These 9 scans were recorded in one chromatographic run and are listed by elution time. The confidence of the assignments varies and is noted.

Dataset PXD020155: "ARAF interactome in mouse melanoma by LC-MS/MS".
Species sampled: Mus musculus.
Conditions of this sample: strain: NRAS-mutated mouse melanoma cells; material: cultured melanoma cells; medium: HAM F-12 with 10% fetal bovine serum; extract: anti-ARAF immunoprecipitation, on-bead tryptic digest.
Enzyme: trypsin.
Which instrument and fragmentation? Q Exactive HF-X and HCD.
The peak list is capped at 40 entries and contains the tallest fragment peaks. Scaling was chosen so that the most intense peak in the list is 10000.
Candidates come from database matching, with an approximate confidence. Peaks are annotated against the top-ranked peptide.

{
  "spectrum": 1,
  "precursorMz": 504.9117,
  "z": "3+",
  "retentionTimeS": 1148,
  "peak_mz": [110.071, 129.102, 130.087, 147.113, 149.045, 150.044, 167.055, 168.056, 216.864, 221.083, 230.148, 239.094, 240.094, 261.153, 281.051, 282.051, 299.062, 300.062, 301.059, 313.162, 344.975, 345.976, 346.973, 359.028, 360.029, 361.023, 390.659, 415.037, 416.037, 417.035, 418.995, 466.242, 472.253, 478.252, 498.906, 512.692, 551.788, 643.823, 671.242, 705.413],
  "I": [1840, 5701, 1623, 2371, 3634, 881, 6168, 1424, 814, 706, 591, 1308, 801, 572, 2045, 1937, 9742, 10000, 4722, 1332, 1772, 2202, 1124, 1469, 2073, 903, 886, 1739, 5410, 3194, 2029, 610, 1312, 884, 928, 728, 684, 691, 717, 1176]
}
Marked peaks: y1-H2O 129.102, y1 147.113, immonium H 110.071, y1-NH3 130.087, b3-H3PO4 313.162, parent-H3PO4(3+) 472.253, y6 705.413, parent-H2O(3+) 498.906, b8(2+) 512.692, b5 671.242, y9(2+) 551.788
ID: RSS[+79.9663]PYHSELTKK 50% or RS[+79.9663]SPYHSELTKK 10% or RSSPY[+79.9663]HSELTKK 5%

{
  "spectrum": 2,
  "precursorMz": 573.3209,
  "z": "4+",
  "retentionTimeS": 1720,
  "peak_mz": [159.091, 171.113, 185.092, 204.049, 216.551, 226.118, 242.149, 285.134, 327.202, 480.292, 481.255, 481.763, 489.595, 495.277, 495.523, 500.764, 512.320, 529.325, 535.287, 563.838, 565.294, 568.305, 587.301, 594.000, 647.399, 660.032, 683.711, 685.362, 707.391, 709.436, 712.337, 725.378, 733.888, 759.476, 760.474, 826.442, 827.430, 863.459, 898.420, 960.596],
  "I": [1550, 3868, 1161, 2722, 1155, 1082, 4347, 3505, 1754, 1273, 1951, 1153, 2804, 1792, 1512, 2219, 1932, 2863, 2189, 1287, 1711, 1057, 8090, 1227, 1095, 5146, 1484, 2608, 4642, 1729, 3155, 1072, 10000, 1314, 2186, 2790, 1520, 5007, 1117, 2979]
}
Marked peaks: y14(2+) 733.888, y11(2+) 587.301, y19(3+) 660.032, y21(3+) 707.391, b3 242.149, b2 171.113, y14(3+) 489.595, y16(2+) 826.442, y13(2+) 685.362, int PTKGK 512.320, int PTK 327.202, y20(3+) 683.711, y17(3+) 594.000, y14-NH3(2+) 725.378
ID: AVAAPTKGKPPVPN[+0.9840]STVSARGQR 70% or AVAAPTKGKPPVPNSTVSARGQ[+0.9840]R 10%
Source protein: Treacle protein (Tcof1, O08784)

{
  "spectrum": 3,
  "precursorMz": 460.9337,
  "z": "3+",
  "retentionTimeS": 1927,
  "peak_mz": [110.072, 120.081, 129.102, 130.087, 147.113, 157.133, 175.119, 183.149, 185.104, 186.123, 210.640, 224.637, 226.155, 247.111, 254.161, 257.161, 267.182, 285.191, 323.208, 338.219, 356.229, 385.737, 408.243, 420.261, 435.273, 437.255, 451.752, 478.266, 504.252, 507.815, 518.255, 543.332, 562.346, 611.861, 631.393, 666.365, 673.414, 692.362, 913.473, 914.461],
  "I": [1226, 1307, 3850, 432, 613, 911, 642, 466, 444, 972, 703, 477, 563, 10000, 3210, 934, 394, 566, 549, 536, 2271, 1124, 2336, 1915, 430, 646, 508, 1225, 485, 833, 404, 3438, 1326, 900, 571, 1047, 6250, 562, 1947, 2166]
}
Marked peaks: y9(2+) 543.332, y10(3+) 408.243, immonium F 120.081, immonium H 110.072, y10(2+) 611.861, y8(2+) 507.815, y11(3+) 437.255, y1 175.119, y5 631.393, y3 435.273
ID: ASHAVRQPVFLR 95%
Formula: C62H101N21O15
Theoretical neutral mass: 1379.7786 Da
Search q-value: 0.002
Source protein: HECT domain E3 ubiquitin protein ligase 4 (Hectd4, E9Q2E4)

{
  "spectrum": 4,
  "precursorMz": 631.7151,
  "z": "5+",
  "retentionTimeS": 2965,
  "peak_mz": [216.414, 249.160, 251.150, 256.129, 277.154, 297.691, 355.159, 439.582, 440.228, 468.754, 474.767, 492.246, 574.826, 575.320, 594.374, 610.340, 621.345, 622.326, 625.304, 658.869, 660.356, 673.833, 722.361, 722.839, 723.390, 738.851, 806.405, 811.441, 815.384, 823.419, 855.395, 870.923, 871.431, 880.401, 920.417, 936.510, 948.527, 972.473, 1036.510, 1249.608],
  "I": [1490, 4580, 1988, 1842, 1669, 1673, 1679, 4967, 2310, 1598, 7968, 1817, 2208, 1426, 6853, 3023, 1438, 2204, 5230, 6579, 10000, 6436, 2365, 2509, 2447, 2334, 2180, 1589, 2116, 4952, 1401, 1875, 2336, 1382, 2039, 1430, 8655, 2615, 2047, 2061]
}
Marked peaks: y8 948.527, y8(2+) 474.767, y5 594.374, y12(2+) 658.869, b12-H3PO4(2+) 673.833, b11-H3PO4(2+) 625.304, y12(3+) 439.582, y4(2+) 249.160, y11(2+) 610.340, y13(2+) 723.390, b13-H3PO4(2+) 722.361, b16-H3PO4(2+) 13C 871.431, y10(2+) 574.826, b5 622.326, b15-H3PO4(2+) 806.405, b11-H3PO4 1249.608, b2 251.150, b16-H3PO4(2+) 870.923, int PAS 256.129, int PPPAE 492.246, int PQE 355.159, y5(2+) 297.691, b15(2+) 855.395, b7 880.401
ID: HLEELEEKSAT[+79.9663]PPPAEPASLPQEPPKPR 50% or HLEELEEKS[+79.9663]ATPPPAEPASLPQEPPKPR 35%
Source protein: Ras GTPase-activating protein-binding protein 2 (G3bp2, Q3U931)

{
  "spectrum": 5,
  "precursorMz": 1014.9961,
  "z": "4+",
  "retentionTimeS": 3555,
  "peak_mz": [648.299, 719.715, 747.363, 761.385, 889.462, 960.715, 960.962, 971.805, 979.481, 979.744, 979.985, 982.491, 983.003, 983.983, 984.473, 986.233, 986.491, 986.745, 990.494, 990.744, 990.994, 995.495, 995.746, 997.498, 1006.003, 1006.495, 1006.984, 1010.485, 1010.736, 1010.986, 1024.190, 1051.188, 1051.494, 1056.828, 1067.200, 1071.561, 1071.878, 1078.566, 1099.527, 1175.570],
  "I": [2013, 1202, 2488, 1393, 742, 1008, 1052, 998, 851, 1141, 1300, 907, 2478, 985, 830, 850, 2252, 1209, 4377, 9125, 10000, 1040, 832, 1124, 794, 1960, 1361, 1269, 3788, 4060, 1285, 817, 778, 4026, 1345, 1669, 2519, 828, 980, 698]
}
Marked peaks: parent-H3PO4(4+) 13C2 990.994, parent-H3PO4(4+) 13C 990.744, parent-H3PO4(4+) 990.494, parent-NH3(4+) 13C 1010.986, y31(3+) 1056.828, parent-NH3(4+) 1010.736, y7 747.363, b20-H2O(2+) 986.491, b7 648.299, b8 761.385, parent-H2O(4+) 1010.485, b20(2+) 995.495, y19(2+) 983.983, y32(3+) 1099.527, b9 889.462, y34(3+) 1175.570
ID: AFGSGIDIKPGT[+79.9663]PPIGGRSTTPTSSPFRATSTSPNSQSSK 20% or AFGSGIDIKPGTPPIGGRSTTPTSSPFRATSTS[+79.9663]PNSQSSK 10%

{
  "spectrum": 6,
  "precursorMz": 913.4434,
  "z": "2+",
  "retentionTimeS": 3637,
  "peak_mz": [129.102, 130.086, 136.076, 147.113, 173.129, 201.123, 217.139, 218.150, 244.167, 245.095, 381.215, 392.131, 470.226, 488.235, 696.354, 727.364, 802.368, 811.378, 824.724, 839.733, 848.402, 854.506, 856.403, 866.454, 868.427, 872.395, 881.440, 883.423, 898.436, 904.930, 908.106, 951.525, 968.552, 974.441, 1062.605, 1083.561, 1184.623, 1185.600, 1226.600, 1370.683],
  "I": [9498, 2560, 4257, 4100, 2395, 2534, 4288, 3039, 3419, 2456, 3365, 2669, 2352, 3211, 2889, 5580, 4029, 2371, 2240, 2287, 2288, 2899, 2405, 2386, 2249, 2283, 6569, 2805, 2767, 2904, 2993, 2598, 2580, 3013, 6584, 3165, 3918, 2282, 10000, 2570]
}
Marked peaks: y1-H2O 129.102, parent-CH4SO(2+) 881.440, immonium Y 136.076, y1 147.113, y3 381.215, y2 218.150, y8 974.441, parent-NH3(2+) 904.930, y6 696.354, y1-NH3 130.086, y2-NH3 201.123, y7 811.378
ID: KTTGFGM[+15.9949]IYDSLDYAK 85%
Formula: C82H124N18O27S
Theoretical neutral mass: 1824.8604 Da
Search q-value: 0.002
Source protein: Small ribosomal subunit protein eS24 (Rps24, P62849)

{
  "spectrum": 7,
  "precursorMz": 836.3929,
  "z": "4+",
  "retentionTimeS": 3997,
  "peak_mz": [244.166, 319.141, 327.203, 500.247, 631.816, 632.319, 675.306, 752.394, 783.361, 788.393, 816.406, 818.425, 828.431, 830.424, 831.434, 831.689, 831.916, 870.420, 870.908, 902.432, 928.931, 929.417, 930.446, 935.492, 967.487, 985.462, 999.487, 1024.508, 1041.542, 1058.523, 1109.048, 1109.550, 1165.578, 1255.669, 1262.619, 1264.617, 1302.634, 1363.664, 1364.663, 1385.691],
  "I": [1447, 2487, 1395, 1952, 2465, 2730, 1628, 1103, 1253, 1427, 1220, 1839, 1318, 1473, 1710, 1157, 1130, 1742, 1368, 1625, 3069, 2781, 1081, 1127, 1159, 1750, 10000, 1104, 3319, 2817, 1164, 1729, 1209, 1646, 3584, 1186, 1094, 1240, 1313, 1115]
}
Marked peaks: y8 1058.523, y5 675.306, y7 902.432, y6 788.393
ID: ADNNFNKEQQNAFYEILNMRNLNEEQR 40%

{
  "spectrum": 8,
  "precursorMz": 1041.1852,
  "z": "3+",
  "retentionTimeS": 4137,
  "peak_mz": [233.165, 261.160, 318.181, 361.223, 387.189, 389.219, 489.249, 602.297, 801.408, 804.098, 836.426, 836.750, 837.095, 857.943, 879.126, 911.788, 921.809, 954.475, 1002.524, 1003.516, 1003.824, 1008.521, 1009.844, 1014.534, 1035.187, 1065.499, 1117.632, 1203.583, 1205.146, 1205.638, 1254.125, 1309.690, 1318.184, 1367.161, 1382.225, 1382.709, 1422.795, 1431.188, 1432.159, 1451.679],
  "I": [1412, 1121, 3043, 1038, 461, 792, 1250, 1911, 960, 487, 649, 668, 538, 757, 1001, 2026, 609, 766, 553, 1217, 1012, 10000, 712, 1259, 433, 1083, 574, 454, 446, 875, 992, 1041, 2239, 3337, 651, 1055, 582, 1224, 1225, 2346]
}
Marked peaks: b19(2+) 1008.521, y24(2+) 1367.161, b3 318.181, y24-H3PO4(2+) 1318.184, y10(2+) 602.297, a2 233.165, y8(2+) 489.249, y26(2+) 1431.188, b2 261.160, b13-H3PO4 1309.690, a4 361.223, y22(2+) 1254.125, y14(2+) 801.408, y22-H3PO4(2+) 13C 1205.638, b4 389.219, y26(3+) 954.475, y15(2+) 857.943, y26-H3PO4(2+) 1382.225, y10 1203.583, y22-H3PO4(2+) 1205.146, parent-H2O(3+) 1035.187
ID: LFGAPEPSTIARS[+79.9663]LPTTVPESPNYRNAR 50% or LFGAPEPS[+79.9663]TIARSLPTTVPESPNYRNAR 25% or LFGAPEPST[+79.9663]IARSLPTTVPESPNYRNAR 10%
Source protein: La-related protein 1 (Larp1, Q6ZQ58)

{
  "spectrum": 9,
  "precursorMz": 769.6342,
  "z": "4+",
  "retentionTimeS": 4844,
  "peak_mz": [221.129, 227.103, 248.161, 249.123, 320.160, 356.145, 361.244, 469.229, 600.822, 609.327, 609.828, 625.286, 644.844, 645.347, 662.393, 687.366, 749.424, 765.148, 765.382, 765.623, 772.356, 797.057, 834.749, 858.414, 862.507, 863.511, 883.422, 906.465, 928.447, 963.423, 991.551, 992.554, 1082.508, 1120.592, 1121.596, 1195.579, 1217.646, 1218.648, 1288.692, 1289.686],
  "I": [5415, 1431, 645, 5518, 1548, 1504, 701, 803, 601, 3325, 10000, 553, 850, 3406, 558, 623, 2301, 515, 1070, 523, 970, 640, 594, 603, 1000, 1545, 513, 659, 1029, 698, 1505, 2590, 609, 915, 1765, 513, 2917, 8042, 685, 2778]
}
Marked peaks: parent-NH3(4+) 765.382, y27(3+) 906.465, b7 687.366, b18-NH3(2+) 883.422
ID: GDSVSKLPKGPSENGELSAPLELGSLVNGVS with a calcium ion in place of two protons (+37.947 Da) (unlocalised) 40%